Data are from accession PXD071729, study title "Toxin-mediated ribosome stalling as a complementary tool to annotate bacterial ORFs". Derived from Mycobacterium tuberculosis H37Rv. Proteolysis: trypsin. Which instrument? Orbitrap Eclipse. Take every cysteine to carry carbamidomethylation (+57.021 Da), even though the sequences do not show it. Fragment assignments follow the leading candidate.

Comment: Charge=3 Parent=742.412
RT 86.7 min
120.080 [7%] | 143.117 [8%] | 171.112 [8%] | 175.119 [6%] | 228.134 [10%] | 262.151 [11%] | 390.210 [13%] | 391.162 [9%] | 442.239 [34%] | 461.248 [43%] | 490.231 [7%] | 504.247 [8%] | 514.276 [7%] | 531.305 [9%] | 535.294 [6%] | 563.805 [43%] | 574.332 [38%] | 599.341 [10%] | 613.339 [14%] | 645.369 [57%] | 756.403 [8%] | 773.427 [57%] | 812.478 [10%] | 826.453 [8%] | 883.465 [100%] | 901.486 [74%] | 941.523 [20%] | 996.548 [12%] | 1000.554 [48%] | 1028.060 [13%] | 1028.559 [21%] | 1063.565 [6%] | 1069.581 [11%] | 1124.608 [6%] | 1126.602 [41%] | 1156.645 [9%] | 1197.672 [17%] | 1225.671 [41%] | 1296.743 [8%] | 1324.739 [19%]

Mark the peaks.
y1 (175.12) | y2 (262.15) | y3 (390.21) | y4 (461.25) | y5 (574.33) | y6 (645.37) | y7 (773.43) | y8 (901.49) | y9 (1000.55) | y11 (1156.65) | y19(2+) (1028.06) | b2 (171.11) | b5 (531.31) | b8 (812.48) | b9 (941.52) | b10 (1069.58) | b10(2+) (535.29) | b11 (1126.60) | b11(2+) (563.81) | b12 (1225.67) | b12(2+) (613.34) | b13 (1324.74) | b16(2+) (826.45) | y7-NH3 (756.40) | y8-H2O(2+) (442.24) | b5-NH3 (514.28) | a2 (143.12) | a12 (1197.67) | a13 (1296.74) | internal-VQ (228.13) | immonium F (120.08) | y19(2+) M+1 (1028.56)

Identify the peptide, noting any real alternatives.
VAFGRPLAEQGVVQQAIAQSR
How sure: very strong
Another precursor seems to contribute: VDFGALPPEINSAR (2+, m/z 743.39): b5 (490.23) | y8 (883.47) | y9 (996.55) | y11 (1124.61)